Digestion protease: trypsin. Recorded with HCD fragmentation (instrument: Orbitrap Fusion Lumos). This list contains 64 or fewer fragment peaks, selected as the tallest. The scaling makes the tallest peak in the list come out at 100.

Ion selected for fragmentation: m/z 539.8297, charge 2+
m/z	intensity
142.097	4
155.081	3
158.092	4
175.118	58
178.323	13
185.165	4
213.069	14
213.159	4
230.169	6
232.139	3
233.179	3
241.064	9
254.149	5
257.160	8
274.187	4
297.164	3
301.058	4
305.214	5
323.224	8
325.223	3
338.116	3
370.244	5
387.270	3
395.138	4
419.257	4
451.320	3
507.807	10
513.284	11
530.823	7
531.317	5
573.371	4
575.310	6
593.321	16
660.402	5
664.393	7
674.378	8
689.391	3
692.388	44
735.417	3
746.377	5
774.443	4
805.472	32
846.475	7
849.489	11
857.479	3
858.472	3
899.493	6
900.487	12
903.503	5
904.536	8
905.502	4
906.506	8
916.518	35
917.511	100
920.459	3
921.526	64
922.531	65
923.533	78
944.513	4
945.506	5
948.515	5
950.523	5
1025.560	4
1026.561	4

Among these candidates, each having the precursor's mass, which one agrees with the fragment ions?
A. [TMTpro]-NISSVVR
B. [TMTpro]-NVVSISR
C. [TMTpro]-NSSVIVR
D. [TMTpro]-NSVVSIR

Choose C, [TMTpro]-NSSVIVR. Matches among the b and y ions: 6 for A, 4 for B, 10 for C and 5 for D.

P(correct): 99%
Annotated peaks: 158.09 -> y1-NH3; 175.12 -> y1; 257.16 -> y2-NH3; 274.19 -> y2; 305.21 -> cleaved tag; 370.24 -> y3-NH3; 387.27 -> y3; 419.26 -> b1; 530.82 -> precursor-H2O++; 531.32 -> precursor-NH3++; 573.37 -> y5; 575.31 -> b3-H2O; 593.32 -> b3; 660.40 -> y6; 664.39 -> a4; 674.38 -> b4-H2O; 692.39 -> b4; 805.47 -> b5; 904.54 -> b6